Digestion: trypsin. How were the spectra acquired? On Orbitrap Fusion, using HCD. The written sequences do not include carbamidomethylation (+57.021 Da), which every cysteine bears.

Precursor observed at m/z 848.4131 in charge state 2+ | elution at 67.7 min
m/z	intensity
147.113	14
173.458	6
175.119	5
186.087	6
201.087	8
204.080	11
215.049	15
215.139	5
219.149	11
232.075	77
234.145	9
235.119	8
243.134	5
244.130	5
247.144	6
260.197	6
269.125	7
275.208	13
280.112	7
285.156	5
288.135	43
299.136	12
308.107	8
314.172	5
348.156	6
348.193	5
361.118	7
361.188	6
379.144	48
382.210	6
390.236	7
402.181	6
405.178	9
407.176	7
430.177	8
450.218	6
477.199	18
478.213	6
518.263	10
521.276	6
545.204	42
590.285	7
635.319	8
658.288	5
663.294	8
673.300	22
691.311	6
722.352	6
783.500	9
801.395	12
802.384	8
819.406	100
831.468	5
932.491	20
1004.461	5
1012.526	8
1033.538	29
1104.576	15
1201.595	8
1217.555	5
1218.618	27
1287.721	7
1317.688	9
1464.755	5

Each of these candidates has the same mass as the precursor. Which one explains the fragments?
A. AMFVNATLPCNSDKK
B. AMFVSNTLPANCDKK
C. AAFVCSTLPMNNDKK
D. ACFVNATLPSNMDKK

D, which is ACFVNATLPSNMDKK.

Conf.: confident
Interpreted peaks: y1 at 147.113, int(NA) at 186.087, a2 at 204.080, int(TL) at 215.139, int(FV-CO) at 219.149, b2 at 232.075, int(DK) at 244.130, int(FV) at 247.144, y2 at 275.208, int(CF-CO) at 280.112, int(VNA) at 285.156, int(PSN) at 299.136, int(CF) at 308.107, int(NMD) at 361.118, int(FVN) at 361.188, b3 at 379.144, y3 at 390.236, int(CFV) at 407.176, int(PSNM) at 430.177, a4 at 450.218, b4 at 478.213, y4 at 521.276, int(PSNMD) at 545.204, y5 at 635.319, b6 at 663.294, int(PSNMDK) at 673.300, y6 at 722.352, y7-H2O at 801.395, y7-NH3 at 802.384, y7 at 819.406, y8 at 932.491, y9 at 1033.538, y10 at 1104.576, y11-NH3 at 1201.595, y11 at 1218.618, y12 at 1317.688, y13 at 1464.755